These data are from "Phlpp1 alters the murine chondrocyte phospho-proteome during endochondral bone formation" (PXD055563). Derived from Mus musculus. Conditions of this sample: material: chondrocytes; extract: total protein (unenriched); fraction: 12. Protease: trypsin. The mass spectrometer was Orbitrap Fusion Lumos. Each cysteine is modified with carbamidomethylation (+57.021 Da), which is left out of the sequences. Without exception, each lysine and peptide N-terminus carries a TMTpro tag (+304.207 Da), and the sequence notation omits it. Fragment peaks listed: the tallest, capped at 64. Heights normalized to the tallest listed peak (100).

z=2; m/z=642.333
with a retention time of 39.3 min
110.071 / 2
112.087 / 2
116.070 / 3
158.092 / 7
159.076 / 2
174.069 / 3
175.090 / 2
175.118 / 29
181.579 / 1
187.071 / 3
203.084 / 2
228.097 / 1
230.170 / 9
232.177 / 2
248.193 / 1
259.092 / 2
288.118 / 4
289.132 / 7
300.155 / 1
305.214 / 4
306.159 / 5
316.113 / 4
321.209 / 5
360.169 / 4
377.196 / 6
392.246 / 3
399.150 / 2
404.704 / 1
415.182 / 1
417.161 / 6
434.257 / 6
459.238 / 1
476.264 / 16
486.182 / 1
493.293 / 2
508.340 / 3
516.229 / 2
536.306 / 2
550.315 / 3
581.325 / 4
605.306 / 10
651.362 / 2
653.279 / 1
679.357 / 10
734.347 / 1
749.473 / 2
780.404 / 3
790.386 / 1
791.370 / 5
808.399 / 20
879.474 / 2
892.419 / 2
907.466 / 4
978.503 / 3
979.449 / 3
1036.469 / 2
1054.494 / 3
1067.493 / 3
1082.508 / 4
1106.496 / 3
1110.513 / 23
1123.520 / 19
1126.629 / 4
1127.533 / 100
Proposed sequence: STGEEVAMR (prob. 99%)
Mods: only the fixed ones
Molecular formula: C46[13C]7H91N13[15N]2O19S
Monoisotopic mass: 1282.6512 Da
Intensity explained: 43%
Backbone bonds with an ion: 8 of 8
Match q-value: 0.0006
Observed mass: 1282.651 Da
Stretches of unproven order: none
Assignments: imm(R-NH3) at 112.087, y1-NH3 at 158.092, y1 at 175.118, int(TGE) at 288.118, y2-NH3 at 289.132, int(EVA) at 300.155, intact tag at 305.214, y2 at 306.159, int(GEE) at 316.113, y3-NH3 at 360.169, y3 at 377.196, b1 at 392.246, int(GEEV) at 415.182, int(TGEE) at 417.161, y4-NH3 at 459.238, y4 at 476.264, b2 at 493.293, b3 at 550.315, y5 at 605.306, a4 at 651.362, b4 at 679.357, y6 at 734.347, a5 at 780.404, b5-H2O at 790.386, y7 at 791.370, b5 at 808.399, a6 at 879.474, y8 at 892.419, b6 at 907.466, b7 at 978.503